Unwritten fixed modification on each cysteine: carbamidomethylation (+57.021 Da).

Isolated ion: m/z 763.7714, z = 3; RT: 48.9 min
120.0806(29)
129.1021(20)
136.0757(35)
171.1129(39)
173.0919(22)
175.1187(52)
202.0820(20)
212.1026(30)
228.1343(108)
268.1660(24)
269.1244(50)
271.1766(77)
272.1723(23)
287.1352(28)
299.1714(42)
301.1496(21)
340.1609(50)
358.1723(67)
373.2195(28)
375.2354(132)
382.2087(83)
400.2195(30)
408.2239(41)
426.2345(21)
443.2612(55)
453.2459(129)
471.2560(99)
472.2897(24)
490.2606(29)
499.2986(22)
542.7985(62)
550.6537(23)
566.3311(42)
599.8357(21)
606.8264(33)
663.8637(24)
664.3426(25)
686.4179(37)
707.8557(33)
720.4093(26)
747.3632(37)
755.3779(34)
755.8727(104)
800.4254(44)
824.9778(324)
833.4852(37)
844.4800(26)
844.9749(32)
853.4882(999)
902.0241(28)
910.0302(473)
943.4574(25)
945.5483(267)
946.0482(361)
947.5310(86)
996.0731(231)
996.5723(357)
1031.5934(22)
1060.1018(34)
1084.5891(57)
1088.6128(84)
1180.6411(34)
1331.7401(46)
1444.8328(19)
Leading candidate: LGGATAIGPILQGIARPVNDLSR
P(correct): 95%
Modified residues: none
Formula: C100H173N31O30
Monoisotopic mass: 2288.2965 Da
Precursor error: -1.8 ppm
Share of listed intensity explained: 79%
Bonds covered: 12 of 22
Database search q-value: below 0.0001
Protein match: Phosphate acetyltransferase (pta, A0A2D3ND28)
Organism: Prevotella intermedia
Stretches of unproven order: P9-R16, P17-N19, L21-S22
Fragment assignments: {"b2": 171.1129, "internal AT": 173.0919, "y1": 175.1187, "b3": 228.1343, "internal IGP": 268.1660, "a4": 271.1766, "internal GGAT": 287.1352, "b4": 299.1714, "internal GATA": 301.1496, "y3": 375.2354, "b5-H2O": 382.2087, "b5": 400.2195, "a6": 443.2612, "b6-H2O": 453.2459, "b6": 471.2560, "y4": 490.2606, "b7-H2O": 566.3311, "b9-H2O": 720.4093, "y7": 800.4254, "y15++": 824.9778, "b10-H2O": 833.4852, "y16-H2O++": 844.4800, "y16-NH3++": 844.9749, "y16++": 853.4882, "y17++": 910.0302, "y18++": 945.5483, "y18++ isotope": 946.0482, "y19++": 996.0731, "y19++ isotope": 996.5723, "y20++": 1031.5934, "y21++": 1060.1018, "y22++": 1088.6128, "y11-NH3": 1180.6411}

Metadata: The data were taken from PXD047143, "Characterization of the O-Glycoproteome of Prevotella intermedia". The sample derives from Prevotella intermedia ATCC 25611 = DSM 20706. Recorded for this sample: strain: ATCC 25611. Proteolysis was carried out with trypsin. The instrument used was Orbitrap Fusion Lumos.